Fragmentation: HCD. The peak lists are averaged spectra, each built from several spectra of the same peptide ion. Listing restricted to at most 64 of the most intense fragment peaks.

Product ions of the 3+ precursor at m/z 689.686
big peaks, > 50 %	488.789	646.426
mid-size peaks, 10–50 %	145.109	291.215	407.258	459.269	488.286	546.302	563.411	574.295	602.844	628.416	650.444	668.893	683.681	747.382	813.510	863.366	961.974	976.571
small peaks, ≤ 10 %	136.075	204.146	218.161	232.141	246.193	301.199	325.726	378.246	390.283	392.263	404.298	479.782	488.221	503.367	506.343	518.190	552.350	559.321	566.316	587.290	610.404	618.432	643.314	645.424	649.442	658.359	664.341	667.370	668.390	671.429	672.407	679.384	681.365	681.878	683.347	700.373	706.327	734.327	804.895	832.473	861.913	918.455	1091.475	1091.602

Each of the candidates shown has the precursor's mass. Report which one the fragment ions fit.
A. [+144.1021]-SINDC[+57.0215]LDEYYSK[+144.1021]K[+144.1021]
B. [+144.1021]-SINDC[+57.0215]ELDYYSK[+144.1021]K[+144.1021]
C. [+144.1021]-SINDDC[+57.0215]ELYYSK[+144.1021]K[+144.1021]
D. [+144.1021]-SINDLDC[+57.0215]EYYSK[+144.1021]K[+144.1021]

It is B, [+144.1021]-SINDC[+57.0215]ELDYYSK[+144.1021]K[+144.1021].

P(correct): 99%
Ion assignments:
488.789 → y5++
574.295 → b4+
291.215 → y1+
650.444 → y3+
813.510 → y4+
407.258 → y4++
863.366 → b6+
747.382 → y9++
459.269 → b3+
145.109 → tag ion
976.571 → y5+
546.302 → y6++
602.844 → y7++
683.681 → p-H2O+++
563.411 → y2+
861.913 → y11++
1091.475 → b8+
734.327 → b5+
325.726 → y3++
232.141 → b1+
204.146 → a1+
658.359 → y8-H2O++
804.895 → y10++
1091.602 → y6+
136.075 → imm(Y)
518.190 → internal DC[+57.0215]EL
667.370 → y8++
918.455 → y12++
706.327 → a5+
479.782 → y5-H2O++